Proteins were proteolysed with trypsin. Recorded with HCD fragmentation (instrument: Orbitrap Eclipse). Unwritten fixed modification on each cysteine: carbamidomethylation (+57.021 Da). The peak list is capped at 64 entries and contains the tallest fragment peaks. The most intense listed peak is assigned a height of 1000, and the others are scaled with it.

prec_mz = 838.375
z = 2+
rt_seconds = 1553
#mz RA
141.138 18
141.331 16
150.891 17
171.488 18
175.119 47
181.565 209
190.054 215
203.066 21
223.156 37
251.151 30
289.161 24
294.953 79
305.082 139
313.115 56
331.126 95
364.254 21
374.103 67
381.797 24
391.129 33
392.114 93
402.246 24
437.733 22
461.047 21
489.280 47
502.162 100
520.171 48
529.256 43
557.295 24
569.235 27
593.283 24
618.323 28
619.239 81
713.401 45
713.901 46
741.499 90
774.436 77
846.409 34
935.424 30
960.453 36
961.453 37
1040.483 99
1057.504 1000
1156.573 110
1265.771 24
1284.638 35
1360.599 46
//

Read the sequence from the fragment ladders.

Precursor: m/z 838.375; charge: 2+; neutral mass: 1674.735 Da.

y-ion series, C-terminus onward, starting at 19.018 (water plus a proton):
y1 175.119: +156.101 = R
y2 289.161: +114.042 = N
y3 402.246: +113.085 = L/I
y4 489.280: +87.034 = S
y5 618.323: +129.043 = E
y7 846.409: +228.086 = perhaps M + P, or N + N (order unknown)
y8 960.453: +114.044 = N
y9 1057.504: +97.051 = P
y10 1156.573: +99.069 = V
y11 1284.638: +128.065 = Q
Delta (MH+ - last y): 391.10 = residues left unassigned

Beginning at a proton (1.007), read the b ions from the N-terminus:
b1 190.054: +189.047 = M(+15.99) with the terminal +42.01
b2 305.082: +115.028 = D
b3 392.114: +87.032 = S
b4 520.171: +128.057 = Q
b5 619.239: +99.068 = V

These steps get as far as [Acetyl]-M[Oxidation]DSQVPN[gap 228.086]ESLNR, leaving the gaps open. L stands for leucine or isoleucine, which have the same mass.

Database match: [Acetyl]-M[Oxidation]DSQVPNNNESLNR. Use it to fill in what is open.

NN weighs 228.086, for the gap of 228.086.
The peptide's calculated mass is 1674.727 Da.

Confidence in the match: 99%
Peak assignments: 175.119 is y1, 190.054 is b1, 203.066 is internal DS, 289.161 is y2, 305.082 is b2, 313.115 is internal DSQ-H2O, 331.126 is internal DSQ, 374.103 is b3-H2O, 392.114 is b3, 402.246 is y3, 489.280 is y4, 502.162 is b4-H2O, 520.171 is b4, 529.256 is y9²⁺, 569.235 is internal PNNNE, 618.323 is y5, 619.239 is b5, 846.409 is y7, 960.453 is y8, 961.453 is y8 M+1, 1040.483 is y9-NH3, 1057.504 is y9, 1156.573 is y10, 1284.638 is y11